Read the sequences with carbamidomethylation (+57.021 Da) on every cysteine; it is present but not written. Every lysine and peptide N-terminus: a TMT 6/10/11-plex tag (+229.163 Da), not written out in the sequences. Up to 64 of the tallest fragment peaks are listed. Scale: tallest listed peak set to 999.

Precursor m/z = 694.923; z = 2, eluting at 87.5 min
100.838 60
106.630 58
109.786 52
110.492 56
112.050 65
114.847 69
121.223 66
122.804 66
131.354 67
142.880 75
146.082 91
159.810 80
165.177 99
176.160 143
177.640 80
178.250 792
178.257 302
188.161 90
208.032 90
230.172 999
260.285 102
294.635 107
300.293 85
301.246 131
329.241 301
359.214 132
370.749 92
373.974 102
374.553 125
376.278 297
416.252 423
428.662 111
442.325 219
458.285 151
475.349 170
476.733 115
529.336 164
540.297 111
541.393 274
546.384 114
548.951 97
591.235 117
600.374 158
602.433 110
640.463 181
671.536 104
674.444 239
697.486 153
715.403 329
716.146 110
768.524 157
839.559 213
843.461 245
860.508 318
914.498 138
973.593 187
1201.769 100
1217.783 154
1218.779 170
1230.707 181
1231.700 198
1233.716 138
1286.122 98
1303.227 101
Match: WLADQAVK
Chance of being right: 99%
Lower-ranked matches: none
Molecular formula: C59[13C]8H107N13[15N]2O16; Calculated monoisotopic mass: 1387.8229 Da; Share of listed intensity explained: 35%; Bonds covered: 7 of 7; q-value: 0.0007; Protein match: Electron-transferring-flavoprotein dehydrogenase (Dhaf_2774, B8FX79); Location: 111-118; Organism: Desulfitobacterium hafniense; Precursor neutral mass: 1387.831 Da
Peaks accounted for: 230.17 whole tag; 376.28 y1; 416.25 b1; 475.35 y2; 529.34 b2; 546.38 y3; 600.37 b3; 674.44 y4; 715.40 b4; 843.46 b5; 860.51 y6; 914.50 b6; 973.59 y7

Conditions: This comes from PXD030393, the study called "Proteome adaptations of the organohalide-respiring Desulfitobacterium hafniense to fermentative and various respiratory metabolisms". Origin (species): Desulfitobacterium hafniense DCB-2. Sample conditions: strain: DCB-2; material: cells; extract: OFF-Gel peptide fraction; fraction: 08. Peptides were generated by digestion with trypsin. Spectra from Orbitrap Fusion Lumos, fragmentation method HCD.